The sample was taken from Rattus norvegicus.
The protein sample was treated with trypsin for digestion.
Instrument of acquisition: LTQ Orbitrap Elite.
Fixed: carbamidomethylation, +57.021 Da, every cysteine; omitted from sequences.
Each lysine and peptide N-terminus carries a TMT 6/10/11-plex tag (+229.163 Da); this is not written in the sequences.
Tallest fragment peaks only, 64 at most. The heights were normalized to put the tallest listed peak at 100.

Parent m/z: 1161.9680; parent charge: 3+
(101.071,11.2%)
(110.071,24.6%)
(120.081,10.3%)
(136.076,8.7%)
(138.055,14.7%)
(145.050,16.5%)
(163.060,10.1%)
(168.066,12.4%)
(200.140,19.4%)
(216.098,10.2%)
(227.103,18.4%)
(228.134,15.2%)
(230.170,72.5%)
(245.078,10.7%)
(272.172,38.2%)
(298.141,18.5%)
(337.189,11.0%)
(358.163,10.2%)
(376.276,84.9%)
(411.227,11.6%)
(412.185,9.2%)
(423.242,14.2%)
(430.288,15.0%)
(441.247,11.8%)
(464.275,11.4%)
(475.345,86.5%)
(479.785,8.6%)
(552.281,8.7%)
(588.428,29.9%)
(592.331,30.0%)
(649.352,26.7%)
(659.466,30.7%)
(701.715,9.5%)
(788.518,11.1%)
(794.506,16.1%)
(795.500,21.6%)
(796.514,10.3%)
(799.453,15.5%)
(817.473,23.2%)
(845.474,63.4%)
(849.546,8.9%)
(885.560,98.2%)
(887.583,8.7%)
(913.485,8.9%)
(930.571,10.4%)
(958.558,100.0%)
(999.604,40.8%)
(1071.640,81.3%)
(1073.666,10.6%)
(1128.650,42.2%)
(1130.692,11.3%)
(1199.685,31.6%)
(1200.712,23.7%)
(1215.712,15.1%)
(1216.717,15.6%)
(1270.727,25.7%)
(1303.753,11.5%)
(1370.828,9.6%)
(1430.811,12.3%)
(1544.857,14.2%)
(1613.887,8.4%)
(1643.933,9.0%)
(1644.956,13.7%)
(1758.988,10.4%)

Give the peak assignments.
y1 +K	376.276
y2 +V	475.345
y3 +I	588.428
y4 +A	659.466
y5 +E	788.518
y6 +P	885.560
y7 +N	999.604
y9 +AE	1199.685
y10 +A	1270.727
b2 +SF	464.275
b3 +Q	592.331
b4 +G	649.352
b6 +PV	845.474
b7 +L	958.558
b8 +I	1071.640
a6	817.473
int. NI-CO	200.140
int. SQ	216.098
int. PE	227.103
int. NI	228.134
int. ED	245.078
int. PEA	298.141
int. IED	358.163
int. PEAI	411.227
int. AENP	412.185
Imm-Q	101.071
Imm-F	120.081
tag ion	230.170

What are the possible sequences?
{"SFQGPVLIGSSQGGVNIEDVAAENPEAIVK": "near certain"}